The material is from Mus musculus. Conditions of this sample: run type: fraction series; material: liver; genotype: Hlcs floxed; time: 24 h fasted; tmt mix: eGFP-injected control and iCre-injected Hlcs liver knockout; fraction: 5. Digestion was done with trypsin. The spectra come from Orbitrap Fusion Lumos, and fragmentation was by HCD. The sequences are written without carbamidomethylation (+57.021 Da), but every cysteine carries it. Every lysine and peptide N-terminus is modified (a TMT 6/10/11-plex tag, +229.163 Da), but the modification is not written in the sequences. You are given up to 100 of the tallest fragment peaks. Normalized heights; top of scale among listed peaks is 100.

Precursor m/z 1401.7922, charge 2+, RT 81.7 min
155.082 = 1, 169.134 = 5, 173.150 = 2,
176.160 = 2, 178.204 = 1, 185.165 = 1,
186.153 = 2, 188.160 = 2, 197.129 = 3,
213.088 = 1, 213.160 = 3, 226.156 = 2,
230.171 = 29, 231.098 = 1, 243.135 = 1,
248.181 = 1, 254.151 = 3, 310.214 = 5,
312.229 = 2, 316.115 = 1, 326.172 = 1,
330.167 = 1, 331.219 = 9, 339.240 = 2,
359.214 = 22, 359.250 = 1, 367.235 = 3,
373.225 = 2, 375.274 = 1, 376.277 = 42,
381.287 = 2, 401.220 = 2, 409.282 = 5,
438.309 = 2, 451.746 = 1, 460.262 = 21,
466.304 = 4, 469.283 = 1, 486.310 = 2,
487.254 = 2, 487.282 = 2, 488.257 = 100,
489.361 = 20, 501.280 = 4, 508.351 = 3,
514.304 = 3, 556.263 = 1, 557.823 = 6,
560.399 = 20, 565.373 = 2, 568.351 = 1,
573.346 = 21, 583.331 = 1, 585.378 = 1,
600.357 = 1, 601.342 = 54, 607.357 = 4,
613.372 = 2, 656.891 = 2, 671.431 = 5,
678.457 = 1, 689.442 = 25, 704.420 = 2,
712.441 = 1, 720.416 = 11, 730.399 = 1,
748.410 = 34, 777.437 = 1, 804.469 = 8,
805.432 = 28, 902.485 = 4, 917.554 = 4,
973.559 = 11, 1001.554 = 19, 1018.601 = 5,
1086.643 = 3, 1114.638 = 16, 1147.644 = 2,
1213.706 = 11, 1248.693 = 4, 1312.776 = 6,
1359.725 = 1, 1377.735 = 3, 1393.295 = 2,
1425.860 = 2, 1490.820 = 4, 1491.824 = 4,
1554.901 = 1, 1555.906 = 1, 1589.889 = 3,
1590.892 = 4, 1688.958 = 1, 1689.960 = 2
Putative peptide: EEIFGPVLVVLETETLDEAIK
Est. probability: 99%
Not ruled out: none
Modified residues: only the fixed ones
Chemical formula: C123[13C]8H214N24[15N]2O40
Monoisotopic mass: 2801.5720 Da
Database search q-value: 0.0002
Species: Mus musculus
Observed mass: 2801.570 Da
Annotated peaks:
  155.08 internal-GP
  169.13 internal-PV-CO
  185.17 internal-VL-CO
  197.13 internal-PV
  213.09 internal-ET-H2O
  213.16 internal-VL
  230.17 whole tag
  231.10 internal-ET
  243.14 internal-EI
  254.15 internal-GPV
  310.21 internal-PVL
  312.23 internal-VLV
  316.12 internal-DEA
  330.17 internal-TLD
  331.22 a(1)+
  359.21 b(1)+
  359.25 y(1)-NH3+
  367.24 internal-GPVL
  376.28 y(1)+
  401.22 internal-FGPV
  409.28 internal-PVLV
  460.26 a(2)+
  488.26 b(2)+
  489.36 y(2)+
  508.35 internal-PVLVV
  560.40 y(3)+
  573.35 a(3)+
  583.33 b(3)-H2O+
  601.34 b(3)+
  671.43 y(4)-H2O+
  689.44 y(4)+
  720.42 a(4)+
  730.40 b(4)-H2O+
  748.41 b(4)+
  777.44 a(5)+
  804.47 y(5)+
  805.43 b(5)+
  902.49 b(6)+
  917.55 y(6)+
  973.56 a(7)+
  1001.55 b(7)+
  1018.60 y(7)+
  1086.64 a(8)+
  1114.64 b(8)+
  1147.64 y(8)+
  1213.71 b(9)+
  1248.69 y(9)+
  1312.78 b(10)+
  1359.73 y(10)-H2O+
  1377.74 y(10)+
  1393.30 precursor-NH3++
  1425.86 b(11)+
  1490.82 y(11)+
  1491.82 y(11)+ 13C
  1554.90 b(12)+
  1555.91 b(12)+ 13C
  1589.89 y(12)+
  1590.89 y(12)+ 13C
  1688.96 y(13)+
  1689.96 y(13)+ 13C